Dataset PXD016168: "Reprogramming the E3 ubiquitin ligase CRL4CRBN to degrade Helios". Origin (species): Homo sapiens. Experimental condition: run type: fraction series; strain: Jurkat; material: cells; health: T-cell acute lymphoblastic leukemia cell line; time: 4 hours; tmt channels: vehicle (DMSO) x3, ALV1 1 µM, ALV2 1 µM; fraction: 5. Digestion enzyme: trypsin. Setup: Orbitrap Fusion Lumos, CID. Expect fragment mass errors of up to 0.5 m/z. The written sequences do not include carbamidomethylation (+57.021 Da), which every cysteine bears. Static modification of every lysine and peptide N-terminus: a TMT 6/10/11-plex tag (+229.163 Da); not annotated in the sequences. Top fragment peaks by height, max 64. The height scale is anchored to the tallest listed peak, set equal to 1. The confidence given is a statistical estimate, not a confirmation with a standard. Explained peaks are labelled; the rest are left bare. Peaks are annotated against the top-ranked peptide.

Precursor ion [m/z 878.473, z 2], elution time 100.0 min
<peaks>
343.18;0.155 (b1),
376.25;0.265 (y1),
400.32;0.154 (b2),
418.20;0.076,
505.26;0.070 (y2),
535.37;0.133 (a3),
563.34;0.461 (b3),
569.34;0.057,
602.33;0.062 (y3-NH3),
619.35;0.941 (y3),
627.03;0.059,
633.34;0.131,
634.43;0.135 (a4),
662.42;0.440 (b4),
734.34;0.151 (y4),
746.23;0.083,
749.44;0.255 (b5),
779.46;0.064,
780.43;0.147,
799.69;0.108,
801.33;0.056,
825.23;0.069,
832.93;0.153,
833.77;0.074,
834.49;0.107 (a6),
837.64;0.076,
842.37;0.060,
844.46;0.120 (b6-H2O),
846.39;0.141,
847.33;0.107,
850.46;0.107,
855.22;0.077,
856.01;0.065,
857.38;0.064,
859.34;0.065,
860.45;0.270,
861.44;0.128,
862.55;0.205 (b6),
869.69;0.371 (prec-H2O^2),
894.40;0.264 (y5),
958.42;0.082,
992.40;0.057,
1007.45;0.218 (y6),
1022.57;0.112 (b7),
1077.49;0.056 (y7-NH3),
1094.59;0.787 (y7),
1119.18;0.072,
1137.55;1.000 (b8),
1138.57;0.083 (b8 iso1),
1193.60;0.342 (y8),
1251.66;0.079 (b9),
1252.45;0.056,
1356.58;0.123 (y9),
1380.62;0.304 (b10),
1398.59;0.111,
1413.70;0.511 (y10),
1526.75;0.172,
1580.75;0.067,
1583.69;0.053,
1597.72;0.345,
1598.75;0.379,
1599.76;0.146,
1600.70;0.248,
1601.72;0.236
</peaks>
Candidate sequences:
#1 LGYVSLCDNEK (secure, 99%)
PTMs: only the fixed ones
Formula: C71[13C]8H128N16[15N]2O24S
Cleavages seen: 10 of 10
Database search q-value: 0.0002
Protein: Centrosomal protein of 104 kDa (CEP104, O60308)
Position in protein: 95-105
Neutral mass: 1754.931 Da
Order not fixed by the main ion series: none